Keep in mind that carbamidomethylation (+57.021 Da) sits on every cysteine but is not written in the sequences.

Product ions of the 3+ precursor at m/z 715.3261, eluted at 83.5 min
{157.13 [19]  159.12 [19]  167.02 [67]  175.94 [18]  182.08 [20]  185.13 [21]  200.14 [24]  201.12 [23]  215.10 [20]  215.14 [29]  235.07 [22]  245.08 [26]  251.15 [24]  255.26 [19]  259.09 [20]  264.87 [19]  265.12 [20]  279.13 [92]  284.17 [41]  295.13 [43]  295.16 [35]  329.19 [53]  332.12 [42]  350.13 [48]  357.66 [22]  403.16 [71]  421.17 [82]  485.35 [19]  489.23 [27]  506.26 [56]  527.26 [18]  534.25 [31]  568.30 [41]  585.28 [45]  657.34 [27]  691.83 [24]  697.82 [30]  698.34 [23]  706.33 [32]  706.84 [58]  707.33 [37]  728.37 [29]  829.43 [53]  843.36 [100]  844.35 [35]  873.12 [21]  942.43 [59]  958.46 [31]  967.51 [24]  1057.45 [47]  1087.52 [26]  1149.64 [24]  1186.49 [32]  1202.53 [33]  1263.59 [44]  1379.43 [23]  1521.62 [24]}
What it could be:
* HIGNYEEVDEETALEMHK | 99%
PTMs: none | Calculated mass: 2142.9528 Da | Precursor error: +1.7 ppm | Species: Aquifex aeolicus | Stretches of unproven order: H1-I2, G3-Y5, L14-M16, H17-K18
Fragment annotation: 251.15 b2; 284.17 y2; 357.66 b6++; 585.28 b5; 657.34 y5; 728.37 y6; 829.43 y7; 843.36 b7; 942.43 b8; 958.46 y8; 1057.45 b9; 1087.52 y9; 1186.49 b10; 1202.53 y10

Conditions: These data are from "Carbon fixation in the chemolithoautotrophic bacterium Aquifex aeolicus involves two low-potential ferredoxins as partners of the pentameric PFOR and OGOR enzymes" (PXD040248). Sample species: Aquifex aeolicus. Shotgun proteomic profiling of the chemolithoautotrophic hyperthermophile Aquifex aeolicus grown on hydrogen, thiosulfate and CO2, to check which carbon fixation enzymes (reverse TCA cycle, putative Wood-Ljungdahl-like pathway) are produced. These two runs are duplicate total-protein extracts prepared with the S-Trap method; there is no experimental contrast. Sample conditions: strain: VF5; material: cells; medium: SME mineral medium with thiosulfate under H2/CO2; time: late exponential phase; extract: total protein extract (5% SDS), S-Trap digestion. Proteins were cut into peptides with trypsin. Instrument: Q Exactive; fragmentation: HCD.